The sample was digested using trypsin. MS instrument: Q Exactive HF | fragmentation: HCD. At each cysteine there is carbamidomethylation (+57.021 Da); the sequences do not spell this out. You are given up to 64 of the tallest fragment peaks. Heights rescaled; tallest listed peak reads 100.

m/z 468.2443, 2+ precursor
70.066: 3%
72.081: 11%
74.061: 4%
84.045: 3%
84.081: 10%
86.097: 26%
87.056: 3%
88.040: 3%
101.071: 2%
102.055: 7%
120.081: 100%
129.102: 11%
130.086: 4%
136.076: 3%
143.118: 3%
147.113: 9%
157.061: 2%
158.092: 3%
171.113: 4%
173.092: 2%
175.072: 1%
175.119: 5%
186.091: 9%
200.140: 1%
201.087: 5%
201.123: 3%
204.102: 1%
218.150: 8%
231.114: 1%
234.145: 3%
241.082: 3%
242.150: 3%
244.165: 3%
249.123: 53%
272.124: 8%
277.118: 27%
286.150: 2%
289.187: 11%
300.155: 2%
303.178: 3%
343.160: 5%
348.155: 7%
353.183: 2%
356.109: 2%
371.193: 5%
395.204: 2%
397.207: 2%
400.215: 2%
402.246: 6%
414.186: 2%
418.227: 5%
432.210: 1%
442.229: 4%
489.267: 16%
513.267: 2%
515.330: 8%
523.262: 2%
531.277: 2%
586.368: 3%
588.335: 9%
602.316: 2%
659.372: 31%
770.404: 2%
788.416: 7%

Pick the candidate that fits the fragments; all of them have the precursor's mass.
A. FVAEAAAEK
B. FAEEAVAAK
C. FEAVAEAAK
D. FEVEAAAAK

Best fit: C
Matched b and y ions stand at 4 for A, 6 for B, 10 for C and 6 for D.

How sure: firm
Matched peaks: 120.081 [immonium F], 249.123 [a2], 659.372 [y7], 277.118 [b2], 489.267 [y5], 289.187 [y3], 72.081 [immonium V], 129.102 [y1-H2O], 84.081 [immonium K-NH3], 588.335 [y6], 147.113 [y1], 272.124 [AEA internal], 218.150 [y2], 348.155 [b3], 102.055 [immonium E], 788.416 [y8], 371.193 [EAVA internal], 201.087 [EA internal], 418.227 [y4], 343.160 [AEAA internal], 171.113 [AV internal], 130.086 [y1-NH3], 84.045 [immonium E-H2O], 242.150 [AVA internal], 143.118 [AV-CO internal], 201.123 [y2-NH3], 400.215 [y4-H2O], 300.155 [EAV internal], 770.404 [y8-H2O], 173.092 [EA-CO internal], 200.140 [y2-H2O]